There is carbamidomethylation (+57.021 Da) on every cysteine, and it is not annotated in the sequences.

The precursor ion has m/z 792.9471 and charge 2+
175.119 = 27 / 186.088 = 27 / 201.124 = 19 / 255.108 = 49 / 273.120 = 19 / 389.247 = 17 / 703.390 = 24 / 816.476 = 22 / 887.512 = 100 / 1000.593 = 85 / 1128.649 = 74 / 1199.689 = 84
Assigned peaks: [(175.12, "y1"), (389.25, "y3"), (703.39, "y5"), (816.48, "y6"), (887.51, "y7"), (1000.59, "y8"), (1128.65, "y9"), (1199.69, "y10"), (186.09, "b2"), (273.12, "b3"), (255.11, "b3-H2O"), (201.12, "internal-SL")]
Peptide call: GQSLAQLALQWTLR
Conf.: 99%
Alternatives: none in contention
Modifications: none
Backbone bonds with an ion: 10 of 13

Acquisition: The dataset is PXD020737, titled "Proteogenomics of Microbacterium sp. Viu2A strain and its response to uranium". Origin (species): Microbacterium sp. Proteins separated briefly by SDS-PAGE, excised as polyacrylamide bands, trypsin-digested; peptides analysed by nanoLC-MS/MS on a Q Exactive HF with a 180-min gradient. Sample details: strain: Viu2A. Proteins were proteolysed with trypsin. The peptides were measured on Q Exactive HF.